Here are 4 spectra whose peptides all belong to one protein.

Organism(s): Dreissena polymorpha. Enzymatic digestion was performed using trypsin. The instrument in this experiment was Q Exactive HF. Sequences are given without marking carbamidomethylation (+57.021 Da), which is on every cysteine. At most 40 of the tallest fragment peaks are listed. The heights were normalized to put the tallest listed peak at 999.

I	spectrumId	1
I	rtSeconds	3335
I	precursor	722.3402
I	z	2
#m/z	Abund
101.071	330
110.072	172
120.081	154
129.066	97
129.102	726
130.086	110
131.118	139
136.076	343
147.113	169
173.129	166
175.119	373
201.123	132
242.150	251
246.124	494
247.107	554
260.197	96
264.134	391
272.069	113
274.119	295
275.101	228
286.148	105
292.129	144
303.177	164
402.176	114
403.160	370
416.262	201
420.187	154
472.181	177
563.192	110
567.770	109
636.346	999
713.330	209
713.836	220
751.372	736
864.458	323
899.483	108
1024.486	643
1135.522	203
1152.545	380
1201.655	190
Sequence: QYQCLDGYLQR
Estimated probability: 99%
Annotation:
mz,ion
175.119,y(1)
303.177,y(2)
416.262,y(3)
636.346,y(5)
751.372,y(6)
864.458,y(7)
1024.486,y(8)
1152.545,y(9)
292.129,b(2)
420.187,b(3)
286.148,y(2)-NH3
1135.522,y(9)-NH3
567.770,y(9)-H2O++
274.119,b(2)-H2O
275.101,b(2)-NH3
402.176,b(3)-H2O
403.160,b(3)-NH3
563.192,b(4)-NH3
101.071,a(1)
264.134,a(2)
713.330,precursor-H2O++
242.150,LQ internal
136.076,imm Y
713.836,precursor-H2O++ isotope

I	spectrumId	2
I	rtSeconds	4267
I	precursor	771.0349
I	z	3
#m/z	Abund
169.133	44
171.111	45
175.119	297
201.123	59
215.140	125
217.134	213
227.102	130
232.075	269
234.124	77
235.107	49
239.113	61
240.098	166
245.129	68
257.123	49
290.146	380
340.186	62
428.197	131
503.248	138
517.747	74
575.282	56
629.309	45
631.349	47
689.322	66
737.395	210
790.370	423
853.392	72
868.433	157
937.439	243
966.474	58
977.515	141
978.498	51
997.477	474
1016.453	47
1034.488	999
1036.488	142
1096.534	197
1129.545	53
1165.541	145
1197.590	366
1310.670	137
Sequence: QQVCKPELYMPFTNGLDDR
Estimated probability: 99%
Annotation:
mz,ion
175.119,y(1)
290.146,y(2)
575.282,y(5)
689.322,y(6)
790.370,y(7)
937.439,y(8)
1034.488,y(9)
517.747,y(9)++
1165.541,y(10)
257.123,b(2)
239.113,b(2)-H2O
240.098,b(2)-NH3
853.392,b(7)-NH3
966.474,b(8)-NH3
1129.545,b(9)-NH3
171.111,GL internal
217.134,PF-CO internal
227.102,PE internal
245.129,PF internal
340.186,PEL internal
503.248,PELY internal

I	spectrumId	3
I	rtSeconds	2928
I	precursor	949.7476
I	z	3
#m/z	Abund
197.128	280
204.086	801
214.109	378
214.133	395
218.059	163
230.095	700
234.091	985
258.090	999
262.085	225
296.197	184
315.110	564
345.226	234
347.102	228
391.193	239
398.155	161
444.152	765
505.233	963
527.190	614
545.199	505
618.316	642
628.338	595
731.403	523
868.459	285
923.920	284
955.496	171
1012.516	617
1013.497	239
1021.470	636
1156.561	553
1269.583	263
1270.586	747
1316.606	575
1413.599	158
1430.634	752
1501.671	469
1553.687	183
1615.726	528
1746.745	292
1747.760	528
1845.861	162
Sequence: CTPCGETPVVMNANCGSGSHLINSER
Estimated probability: 99%
Annotation:
mz,ion
391.193,y(3)
505.233,y(4)
618.316,y(5)
731.403,y(6)
868.459,y(7)
955.496,y(8)
1012.516,y(9)
1156.561,y(11)
1316.606,y(12)
1430.634,y(13)
1501.671,y(14)
1615.726,y(15)
1746.745,y(16)
1845.861,y(17)
1021.470,y(19)++
262.085,b(2)
1413.599,y(13)-NH3
234.091,a(2)
197.128,PV internal
218.059,CG internal
230.095,PC-CO internal
258.090,PC internal
296.197,PVV internal
315.110,PCG internal
347.102,CGE internal
444.152,PCGE internal
545.199,PCGET internal
1747.760,y(16) isotope

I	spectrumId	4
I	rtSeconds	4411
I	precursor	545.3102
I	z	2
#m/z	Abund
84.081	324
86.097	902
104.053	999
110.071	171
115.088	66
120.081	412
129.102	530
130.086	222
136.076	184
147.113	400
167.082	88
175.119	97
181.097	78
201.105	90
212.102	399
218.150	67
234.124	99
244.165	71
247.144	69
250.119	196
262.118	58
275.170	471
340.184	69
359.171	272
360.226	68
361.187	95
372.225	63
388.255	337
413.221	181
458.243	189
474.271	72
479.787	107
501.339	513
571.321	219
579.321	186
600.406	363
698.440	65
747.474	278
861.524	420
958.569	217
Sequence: MPNFVLIGAK
Estimated probability: 99%
Annotation:
mz,ion
147.113,y(1)
218.150,y(2)
275.170,y(3)
388.255,y(4)
501.339,y(5)
600.406,y(6)
747.474,y(7)
861.524,y(8)
958.569,y(9)
479.787,y(9)++
129.102,y(1)-H2O
130.086,y(1)-NH3
201.105,a(2)
212.102,PN internal
234.124,NF-CO internal
247.144,FV internal
262.118,NF internal
359.171,PNF internal
360.226,FVL internal
361.187,NFV internal
458.243,PNFV internal
474.271,NFVL internal
571.321,PNFVL internal
84.081,imm K-NH3
86.097,imm L/I
104.053,imm M
120.081,imm F

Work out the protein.
Uncharacterized protein (DPMN_012695, A0A9D4N6H0).

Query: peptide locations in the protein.
QYQCLDGYLQR (238-248), CTPCGETPVVMNANCGSGSHLINSER (943-968), QQVCKPELYMPFTNGLDDR (1254-1272), MPNFVLIGAK (1351-1360).

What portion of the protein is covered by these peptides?
Sequence coverage: 66/1446 residues, 5%.